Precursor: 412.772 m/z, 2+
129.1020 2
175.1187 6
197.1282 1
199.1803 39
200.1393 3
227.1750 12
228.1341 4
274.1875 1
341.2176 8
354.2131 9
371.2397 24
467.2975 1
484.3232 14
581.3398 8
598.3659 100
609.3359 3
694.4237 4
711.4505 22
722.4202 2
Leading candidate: LLNLPVR
Conf.: 0.99
Other candidates: -
PTMs: none
Intensity explained: 97%
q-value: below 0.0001
Taxon: Akkermansia muciniphila
Measured neutral mass: 823.529 Da
Fragment annotation: y1 175.1187, internal-PV 197.1282, a2 199.1803, internal-LN-CO 200.1393, b2 227.1750, internal-LN 228.1341, y2 274.1875, b3 341.2176, y3-NH3 354.2131, y3 371.2397, y4-NH3 467.2975, y4 484.3232, y5-NH3 581.3398, y5 598.3659, y6-NH3 694.4237, y6 711.4505

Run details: The sample was obtained from Akkermansia muciniphila ATCC BAA-835. Recorded for this sample: strain: MucT (ATCC BAA-835); material: cells; medium: basal medium; treatment: vehicle control; time: 21 h. Digested with trypsin. Instrument and fragmentation method: Orbitrap Exploris 480, HCD.